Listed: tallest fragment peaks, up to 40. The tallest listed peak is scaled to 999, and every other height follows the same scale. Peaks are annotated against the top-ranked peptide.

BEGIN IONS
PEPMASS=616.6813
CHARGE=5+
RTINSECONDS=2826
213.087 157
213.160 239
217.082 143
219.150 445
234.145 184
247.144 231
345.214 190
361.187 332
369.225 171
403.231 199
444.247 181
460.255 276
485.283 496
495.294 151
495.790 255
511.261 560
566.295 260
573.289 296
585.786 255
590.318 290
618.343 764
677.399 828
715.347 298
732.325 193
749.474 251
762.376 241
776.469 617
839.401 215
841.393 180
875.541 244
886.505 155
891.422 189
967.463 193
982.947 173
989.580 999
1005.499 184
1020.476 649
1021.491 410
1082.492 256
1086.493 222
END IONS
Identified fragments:
mz,ion
715.347,y11++
573.289,b5+
566.295,y4+
1082.492,y8+
839.401,y6+
403.231,y3+
967.463,y7+
444.247,b4+
841.393,y13++
982.947,y16++
Peptide call: KVSEEQGQDNPADHDPIHDQSWYLDR
Confidence: 0.90
Alternatives: n/a
Mods: none
Elemental formula: C131H191N39O48
Mass error: -0.1 ppm
Backbone bonds with an ion: 10 of 25
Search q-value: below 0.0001
Neutral mass: 3078.370 Da

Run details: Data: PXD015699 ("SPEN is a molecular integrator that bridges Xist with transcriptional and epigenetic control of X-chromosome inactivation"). Species of origin: Mus musculus. Recorded for this sample: material: nuclear extract; extract: GFP-trap immunoprecipitate. Cleaved with trypsin. Fragmentation by HCD; spectra measured on Q Exactive HF-X.